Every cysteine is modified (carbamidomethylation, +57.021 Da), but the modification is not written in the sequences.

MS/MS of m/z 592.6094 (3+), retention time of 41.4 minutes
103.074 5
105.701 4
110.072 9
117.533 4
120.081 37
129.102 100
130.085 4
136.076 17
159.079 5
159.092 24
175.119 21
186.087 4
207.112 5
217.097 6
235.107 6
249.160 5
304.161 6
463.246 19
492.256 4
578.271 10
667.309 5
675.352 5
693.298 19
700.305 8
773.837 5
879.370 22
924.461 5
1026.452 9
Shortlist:
- TKFSASQFWDDCRK, high, 99%
PTMs: only the fixed ones; Elemental formula: C78H114N22O24S; Calculated mass: 1774.8097 Da; Matched intensity: 73%; From protein: Long-chain fatty acid transport protein 2 (SLC27A2, O14975); Observed mass: 1774.806 Da; Order taken from the database: T1-K2, S4-Q7, C12-K14
Assignments:
120.081	Imm-F
129.102	y1-H2O
130.085	y1-NH3
159.092	Imm-W
207.112	FS-CO internal
217.097	FS-H2O internal
235.107	FS internal
463.246	y3
578.271	y4
693.298	y5
700.305	y11^2
773.837	y12^2
879.370	y6
1026.452	y7

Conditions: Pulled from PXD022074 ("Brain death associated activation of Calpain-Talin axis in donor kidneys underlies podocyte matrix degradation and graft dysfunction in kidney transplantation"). This one is from Homo sapiens. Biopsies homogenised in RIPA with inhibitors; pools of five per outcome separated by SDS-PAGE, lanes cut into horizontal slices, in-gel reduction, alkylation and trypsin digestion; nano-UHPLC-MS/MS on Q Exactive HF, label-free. Conditions of this sample: run type: fraction series; material: kidney cortex biopsy, pooled; fraction: gel slice 11. Cleavage enzyme: trypsin. The peptides were measured on Q Exactive HF.